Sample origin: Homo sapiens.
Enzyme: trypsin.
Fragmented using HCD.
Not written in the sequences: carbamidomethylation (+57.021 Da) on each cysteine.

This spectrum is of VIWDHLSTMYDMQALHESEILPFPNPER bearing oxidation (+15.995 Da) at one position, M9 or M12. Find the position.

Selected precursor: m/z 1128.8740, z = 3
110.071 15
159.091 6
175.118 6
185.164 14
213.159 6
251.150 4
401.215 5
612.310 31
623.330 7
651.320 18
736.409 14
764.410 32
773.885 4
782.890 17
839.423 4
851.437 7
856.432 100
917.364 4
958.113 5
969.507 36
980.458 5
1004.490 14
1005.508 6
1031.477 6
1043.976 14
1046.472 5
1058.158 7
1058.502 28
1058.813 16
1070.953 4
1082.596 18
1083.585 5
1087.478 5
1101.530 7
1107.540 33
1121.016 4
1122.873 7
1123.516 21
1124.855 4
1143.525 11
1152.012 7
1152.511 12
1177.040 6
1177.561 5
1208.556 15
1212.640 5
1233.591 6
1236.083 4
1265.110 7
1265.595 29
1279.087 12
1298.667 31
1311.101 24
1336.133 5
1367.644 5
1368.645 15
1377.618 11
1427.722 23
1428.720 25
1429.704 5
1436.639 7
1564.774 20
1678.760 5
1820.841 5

Fits M9, not M12: y17^2+ at 1004.490, y19^2+ at 1143.525 and b11 at 1377.618. Site assignment: M9 (VIWDHLSTM(ox)YDMQALHESEILPFPNPER).

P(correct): 98%
Labelled peaks:
110.07: imm. H
159.09: imm. W
175.12: y1
185.16: a2
213.16: b2
251.15: internal HL
401.22: y3
612.31: y5
623.33: a5
651.32: b5
736.41: a6
764.41: b6
773.89: y13-18^2+
782.89: y13^2+
839.42: y14^2+
851.44: b7
856.43: y7
969.51: y8
1004.49: y17^2+
1043.98: b17^2+
1058.16: y26^3+
1082.60: y9
1087.48: b18^2+
1107.54: parent-64^3+
1122.87: parent-18^3+
1143.53: y19^2+
1152.01: b19^2+
1152.51: b19^2+ isotope
1208.56: b20^2+
1265.11: b21^2+
1298.67: y11
1311.10: y22^2+
1367.64: y23^2+
1377.62: b11
1427.72: y12
1428.72: y12 isotope
1564.77: y13
1820.84: b15